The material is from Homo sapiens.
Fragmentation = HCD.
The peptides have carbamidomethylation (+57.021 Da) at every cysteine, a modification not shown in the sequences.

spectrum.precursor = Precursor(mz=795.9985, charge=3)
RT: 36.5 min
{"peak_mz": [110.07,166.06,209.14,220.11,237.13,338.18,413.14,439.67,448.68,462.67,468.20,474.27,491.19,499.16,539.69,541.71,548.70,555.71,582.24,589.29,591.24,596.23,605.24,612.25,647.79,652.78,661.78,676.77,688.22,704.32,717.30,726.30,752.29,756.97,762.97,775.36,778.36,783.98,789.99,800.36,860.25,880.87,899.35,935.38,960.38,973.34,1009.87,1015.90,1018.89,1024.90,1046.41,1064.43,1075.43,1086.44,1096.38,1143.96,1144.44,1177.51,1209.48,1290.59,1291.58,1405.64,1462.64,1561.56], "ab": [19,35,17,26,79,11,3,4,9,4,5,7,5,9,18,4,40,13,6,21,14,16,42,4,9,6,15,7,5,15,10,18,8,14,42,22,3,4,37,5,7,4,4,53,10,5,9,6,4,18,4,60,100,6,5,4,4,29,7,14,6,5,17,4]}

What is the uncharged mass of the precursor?
Applying (m/z − 1.00728) × 3 yields 2384.974 Da.

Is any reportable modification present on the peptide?
None to report.

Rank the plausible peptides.
1) VHTECCHGDLLECADDRADL (confidence 99%)

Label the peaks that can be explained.
| m/z | ion |
|---|---|
| 1075.43 | y18++ |
| 237.13 | b2 |
| 1064.43 | y9 |
| 935.38 | y8 |
| 605.24 | b10++ |
| 762.97 | y19+++ |
| 548.70 | b9++ |
| 789.99 | precursor-H2O+++ |
| 1177.51 | y10 |
| 775.36 | y7 |
| 589.29 | y5 |
| 110.07 | imm H |
| 726.30 | b12++ |
| 1024.90 | y17++ |
| 539.69 | b9-H2O++ |
| 209.14 | a2 |
| 1462.64 | y13 |
| 596.23 | b10-H2O++ |
| 704.32 | y6 |
| 661.78 | b11++ |
| 1290.59 | y11 |
| 338.18 | b3 |
| 960.38 | y16++ |
| 717.30 | b12-H2O++ |
| 474.27 | y4 |
| 1209.48 | b10 |
| 1015.90 | y17-H2O++ |
| 652.78 | b11-H2O++ |
| 468.20 | y8++ |
| 1096.38 | b9 |
| 462.67 | b7++ |
| 1046.41 | y9-H2O |
| 899.35 | b15++ |
| 1143.96 | y19++ |